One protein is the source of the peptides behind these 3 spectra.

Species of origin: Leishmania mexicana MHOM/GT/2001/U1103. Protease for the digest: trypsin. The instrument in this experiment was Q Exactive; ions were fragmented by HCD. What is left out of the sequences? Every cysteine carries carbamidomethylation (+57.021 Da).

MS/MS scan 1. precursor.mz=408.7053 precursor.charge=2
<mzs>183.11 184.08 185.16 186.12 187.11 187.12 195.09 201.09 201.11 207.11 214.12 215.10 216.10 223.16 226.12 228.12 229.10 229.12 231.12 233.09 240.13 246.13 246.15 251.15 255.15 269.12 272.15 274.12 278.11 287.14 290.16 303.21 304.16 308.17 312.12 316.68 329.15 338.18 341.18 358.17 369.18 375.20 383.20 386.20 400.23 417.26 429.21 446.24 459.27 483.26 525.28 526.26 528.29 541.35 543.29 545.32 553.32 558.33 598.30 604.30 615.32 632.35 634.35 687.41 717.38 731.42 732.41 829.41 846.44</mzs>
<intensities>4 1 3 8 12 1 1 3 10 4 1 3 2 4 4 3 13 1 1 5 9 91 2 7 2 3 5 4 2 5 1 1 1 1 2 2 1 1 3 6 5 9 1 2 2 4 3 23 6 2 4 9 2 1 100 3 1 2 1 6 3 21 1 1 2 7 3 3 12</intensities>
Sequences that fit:
  CLPAAER (98%)
Assignments: 201.09 int(AE); 240.13 int(PAA); 246.13 a(2); 272.15 y(5)^2; 274.12 b(2); 287.14 y(2)-NH3; 304.16 y(2); 358.17 y(3)-NH3; 369.18 int(PAAE); 375.20 y(3); 429.21 y(4)-NH3; 446.24 y(4); 525.28 y(5)-H2O; 526.26 y(5)-NH3; 543.29 y(5)

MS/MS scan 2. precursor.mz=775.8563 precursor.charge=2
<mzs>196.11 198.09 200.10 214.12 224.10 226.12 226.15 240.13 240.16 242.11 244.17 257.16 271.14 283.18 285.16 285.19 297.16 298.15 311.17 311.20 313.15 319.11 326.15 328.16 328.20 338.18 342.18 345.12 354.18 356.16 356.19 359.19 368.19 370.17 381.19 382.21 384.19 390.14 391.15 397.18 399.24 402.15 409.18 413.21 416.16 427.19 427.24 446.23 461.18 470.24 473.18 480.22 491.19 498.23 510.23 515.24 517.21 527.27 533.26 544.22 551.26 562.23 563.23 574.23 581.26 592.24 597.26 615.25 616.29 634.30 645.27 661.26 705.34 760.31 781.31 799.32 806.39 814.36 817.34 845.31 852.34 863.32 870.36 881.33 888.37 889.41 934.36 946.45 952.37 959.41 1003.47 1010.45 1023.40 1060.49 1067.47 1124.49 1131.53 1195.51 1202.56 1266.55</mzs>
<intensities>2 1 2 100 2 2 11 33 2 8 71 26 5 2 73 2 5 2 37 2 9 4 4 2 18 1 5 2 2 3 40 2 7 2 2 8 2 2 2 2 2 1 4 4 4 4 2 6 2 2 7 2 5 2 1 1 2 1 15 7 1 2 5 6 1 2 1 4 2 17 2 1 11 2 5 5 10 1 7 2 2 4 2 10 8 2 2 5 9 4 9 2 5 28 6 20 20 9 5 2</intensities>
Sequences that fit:
  AAAAAAGGGM[+15.9949]TATSSDPK (99%)
Assignments: 196.11 b(3)-H2O; 200.10 int(AAG); 214.12 b(3); 226.15 y(2)-H2O; 244.17 y(2); 257.16 a(4); 271.14 int(AAAG); 285.16 b(4); 319.11 int(GGGM[+15.9949]); 328.20 a(5); 338.18 b(5)-H2O; 356.19 b(5); 359.19 y(3); 391.15 int(TSSD); 446.23 y(4); 533.26 y(5); 616.29 y(6)-H2O; 634.30 y(6); 705.34 y(7); 806.39 y(8); 946.45 y(10)-CH4SO; 1003.47 y(11)-CH4SO; 1010.45 y(10); 1060.49 y(12)-CH4SO; 1067.47 y(11); 1124.49 y(12); 1131.53 y(13)-CH4SO; 1266.55 y(14)

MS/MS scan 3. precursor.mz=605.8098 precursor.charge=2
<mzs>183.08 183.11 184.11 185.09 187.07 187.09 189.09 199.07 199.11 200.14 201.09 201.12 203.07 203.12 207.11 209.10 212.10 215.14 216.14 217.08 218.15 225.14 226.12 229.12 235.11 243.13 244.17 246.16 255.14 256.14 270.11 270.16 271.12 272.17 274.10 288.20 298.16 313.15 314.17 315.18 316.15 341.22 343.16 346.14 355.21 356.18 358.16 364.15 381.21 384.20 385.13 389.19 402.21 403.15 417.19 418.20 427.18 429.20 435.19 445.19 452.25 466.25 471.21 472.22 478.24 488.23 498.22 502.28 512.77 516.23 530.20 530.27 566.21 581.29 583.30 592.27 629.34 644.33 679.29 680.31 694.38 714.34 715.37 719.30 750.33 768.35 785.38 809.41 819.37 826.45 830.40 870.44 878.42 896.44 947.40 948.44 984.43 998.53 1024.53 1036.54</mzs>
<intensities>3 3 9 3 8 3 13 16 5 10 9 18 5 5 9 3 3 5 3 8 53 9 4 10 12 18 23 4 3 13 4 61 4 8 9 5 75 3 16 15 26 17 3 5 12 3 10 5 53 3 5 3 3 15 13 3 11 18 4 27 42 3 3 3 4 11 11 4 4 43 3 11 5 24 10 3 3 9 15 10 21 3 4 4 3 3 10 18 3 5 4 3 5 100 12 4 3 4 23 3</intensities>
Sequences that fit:
  WKSDIEAYAK (99%)
Assignments: 200.14 y(2)-H2O; 201.12 y(2)-NH3; 218.15 y(2); 298.16 b(2)-NH3; 314.17 int(IEA); 315.18 b(2); 316.15 int(SDI); 346.14 int(EAY-H2O); 358.16 int(DIE); 364.15 int(EAY); 381.21 y(3); 402.21 b(3); 429.20 int(DIEA); 435.19 int(EAYA); 445.19 int(SDIE); 452.25 y(4); 488.23 b(8)-H2O^2; 512.77 y(9)^2; 581.29 y(5); 694.38 y(6); 809.41 y(7); 830.40 b(7); 878.42 y(8)-H2O; 896.44 y(8); 1024.53 y(9)

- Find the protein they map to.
  Uncharacterized protein (LMXM_36_4460, E9ATN0).

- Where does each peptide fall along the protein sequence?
  AAAAAAGGGMTATSSDPK (10-27), WKSDIEAYAK (60-69), CLPAAER (70-76).

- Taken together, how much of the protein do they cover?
  35 of 160 residues, which is 22%.